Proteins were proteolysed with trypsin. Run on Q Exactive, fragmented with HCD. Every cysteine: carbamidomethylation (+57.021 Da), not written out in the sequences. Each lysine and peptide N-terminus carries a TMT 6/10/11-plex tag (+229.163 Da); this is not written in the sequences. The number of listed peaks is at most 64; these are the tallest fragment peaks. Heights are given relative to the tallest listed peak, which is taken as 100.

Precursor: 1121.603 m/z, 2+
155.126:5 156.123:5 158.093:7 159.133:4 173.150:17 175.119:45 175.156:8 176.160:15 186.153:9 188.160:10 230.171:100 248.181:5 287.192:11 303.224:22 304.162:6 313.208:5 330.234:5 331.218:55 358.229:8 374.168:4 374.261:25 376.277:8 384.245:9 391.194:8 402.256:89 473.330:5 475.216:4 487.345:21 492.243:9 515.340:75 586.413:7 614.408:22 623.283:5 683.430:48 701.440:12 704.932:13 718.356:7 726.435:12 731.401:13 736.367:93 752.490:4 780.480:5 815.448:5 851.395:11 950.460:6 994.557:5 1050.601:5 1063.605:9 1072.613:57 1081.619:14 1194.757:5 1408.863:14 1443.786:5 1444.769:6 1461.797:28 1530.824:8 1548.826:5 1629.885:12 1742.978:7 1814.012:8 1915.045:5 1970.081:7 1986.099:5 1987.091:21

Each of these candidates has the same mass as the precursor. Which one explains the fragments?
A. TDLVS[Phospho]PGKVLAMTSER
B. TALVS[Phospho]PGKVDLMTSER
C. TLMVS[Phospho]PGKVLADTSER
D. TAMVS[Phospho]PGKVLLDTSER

Answer: B

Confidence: very high, 99%
Ions assigned:
m/z 175.12: y1
m/z 304.16: y2
m/z 391.19: y3
m/z 492.24: y4
m/z 623.28: y5
m/z 736.37: y6
m/z 851.40: y7
m/z 950.46: y8
m/z 1461.80: y11
m/z 731.40: y11++
m/z 331.22: b1
m/z 402.26: b2
m/z 515.34: b3
m/z 614.41: b4
m/z 158.09: y1-NH3
m/z 374.17: y3-NH3
m/z 475.22: y4-NH3
m/z 718.36: y6-H2O
m/z 1443.79: y11-H2O
m/z 1444.77: y11-NH3
m/z 1530.82: y12-H3PO4
m/z 1629.89: y13-H3PO4
m/z 815.45: y13-H3PO4++
m/z 1742.98: y14-H3PO4
m/z 1814.01: y15-H3PO4
m/z 384.25: b2-H2O
m/z 683.43: b5-H3PO4
m/z 780.48: b6-H3PO4
m/z 1194.76: b8-H3PO4
m/z 1408.86: b10-H3PO4
m/z 704.93: b10-H3PO4++
m/z 303.22: a1
m/z 374.26: a2
m/z 487.35: a3
m/z 586.41: a4
m/z 1072.61: precursor-H3PO4++
m/z 726.44: internal-PGKVD
m/z 230.17: cleaved tag